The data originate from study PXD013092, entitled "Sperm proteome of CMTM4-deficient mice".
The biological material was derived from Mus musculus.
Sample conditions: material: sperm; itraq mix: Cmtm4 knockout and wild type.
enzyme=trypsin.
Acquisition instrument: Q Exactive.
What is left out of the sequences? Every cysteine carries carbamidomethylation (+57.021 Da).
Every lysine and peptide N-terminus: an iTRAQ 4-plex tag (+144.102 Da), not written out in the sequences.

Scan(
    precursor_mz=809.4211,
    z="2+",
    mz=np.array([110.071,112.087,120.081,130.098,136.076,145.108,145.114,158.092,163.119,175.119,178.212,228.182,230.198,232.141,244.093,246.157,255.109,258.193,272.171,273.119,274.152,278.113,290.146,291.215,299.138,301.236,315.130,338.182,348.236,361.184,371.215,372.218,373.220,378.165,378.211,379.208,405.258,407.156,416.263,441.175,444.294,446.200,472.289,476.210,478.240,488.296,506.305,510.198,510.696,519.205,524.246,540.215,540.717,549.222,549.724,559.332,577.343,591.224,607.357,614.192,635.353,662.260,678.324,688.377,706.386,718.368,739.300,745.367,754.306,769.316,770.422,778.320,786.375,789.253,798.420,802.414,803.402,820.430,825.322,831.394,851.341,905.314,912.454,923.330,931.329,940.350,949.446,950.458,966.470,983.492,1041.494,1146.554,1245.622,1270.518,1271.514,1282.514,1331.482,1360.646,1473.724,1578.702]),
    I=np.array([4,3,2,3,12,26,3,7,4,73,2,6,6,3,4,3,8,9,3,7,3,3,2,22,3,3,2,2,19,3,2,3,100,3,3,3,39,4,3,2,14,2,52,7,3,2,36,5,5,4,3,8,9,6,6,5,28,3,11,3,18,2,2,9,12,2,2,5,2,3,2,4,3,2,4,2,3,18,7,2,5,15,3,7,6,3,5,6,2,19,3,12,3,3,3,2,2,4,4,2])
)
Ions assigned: y1 +K 291.215; y2 +G 348.236; y3 +G 405.258; y4 +T 506.305; y5 +A 577.343; y6 +E 706.386; y7 +N 820.430; y8 +Y 983.492; y9 +Y 1146.554; y10 +V 1245.622; y11 +N[Deamidated] 1360.646; b1 +I 258.193; b2 +N[Deamidated] 373.220; b3 +V 472.289; b4 +Y 635.353; b5 +Y 798.420; b6 +N 912.454; b7 +E 1041.494; y4-H2O 488.296; y5-H2O 559.332; y6-H2O 688.377; y7-H2O 802.414; y7-NH3 803.402; y8-NH3 966.470; a1 230.198; a3 444.294; a4 607.357; a5 770.422; internal NE 244.093; internal YN 278.113; internal NEA 315.130; internal N[Deamidated]VY 378.165; internal YNE 407.156; internal YYN 441.175; immonium Y 136.076; intact tag 145.108
Interpretation: IN[Deamidated]VYYNEATGGK (confidence 99%)
Elemental formula: C67[13C]6H112N16[15N]2O23 | Monoisotopic mass: 1616.8290 Da | Explained intensity: 61% | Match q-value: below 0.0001 | Observed mass: 1616.828 Da | Residues whose order the peaks leave open: none